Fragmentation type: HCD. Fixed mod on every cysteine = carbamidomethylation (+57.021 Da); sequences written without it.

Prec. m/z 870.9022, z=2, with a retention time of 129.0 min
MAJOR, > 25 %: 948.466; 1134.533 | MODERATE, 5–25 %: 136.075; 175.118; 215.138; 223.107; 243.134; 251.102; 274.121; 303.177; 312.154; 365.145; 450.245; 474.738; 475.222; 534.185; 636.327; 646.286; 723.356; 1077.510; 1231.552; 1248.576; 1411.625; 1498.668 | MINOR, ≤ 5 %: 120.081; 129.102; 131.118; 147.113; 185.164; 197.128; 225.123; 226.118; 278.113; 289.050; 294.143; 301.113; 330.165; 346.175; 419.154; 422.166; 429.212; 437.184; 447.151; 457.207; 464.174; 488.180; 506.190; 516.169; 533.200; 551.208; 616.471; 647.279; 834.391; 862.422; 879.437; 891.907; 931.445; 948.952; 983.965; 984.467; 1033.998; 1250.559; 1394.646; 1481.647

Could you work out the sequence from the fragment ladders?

The precursor at m/z 870.9022 with charge 2+ has a neutral mass of 1739.790 Da.

From the C-terminus, the y series, with water plus one proton (19.018) as its origin:
y1 175.118: +156.100 = R
y2 303.177: +128.059 = Q
y3 450.245: +147.068 = F
y4 636.327: +186.082 = W
y5 723.356: +87.029 = S
y7 948.466: +225.110 = a gap that fits P + Q (order open)
y8 1077.510: +129.044 = E
y9 1134.533: +57.023 = G
y10 1248.576: +114.043 = N
y11 1411.625: +163.049 = Y
y12 1498.668: +87.043 = S
Interval from the last y ion to the full peptide (MH+): 242.13 = a gap that fits E + L/I, or K + N (order open)

b series | from N-terminus | start H+ (1.007):
b2 243.134: +242.127 = a gap that fits E + L/I, or K + N (order open)
b3 330.165: +87.031 = S

Partial sequence: <gap 242.127>SYNGE<gap 225.110>SWFQR.

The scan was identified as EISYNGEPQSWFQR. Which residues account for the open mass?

The gap of 242.127 is EI, calculated 242.127.
The gap of 225.110 is PQ, calculated 225.111.
The peptide's calculated mass is 1739.790 Da.

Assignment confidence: 0.99
Interpreted peaks:
imm. F 120.08
imm. Y 136.08
y1 175.12
a2 215.14
SY-CO internal 223.11
b2-H2O 225.12
PQ internal 226.12
b2 243.13
SY internal 251.10
YN internal 278.11
NGE internal 301.11
y2 303.18
b3-H2O 312.15
b3 330.17
SYN internal 365.15
SYNG internal 422.17
y3 450.25
YNGE internal 464.17
y7++ 474.74
b4-H2O 475.22
y4 636.33
b6-H2O 646.29
y5 723.36
y6-NH3 834.39
y7-NH3 931.45
y7 948.47
y8 1077.51
y9 1134.53
y10-NH3 1231.55
y10 1248.58
y11 1411.63
y12-NH3 1481.65
y12 1498.67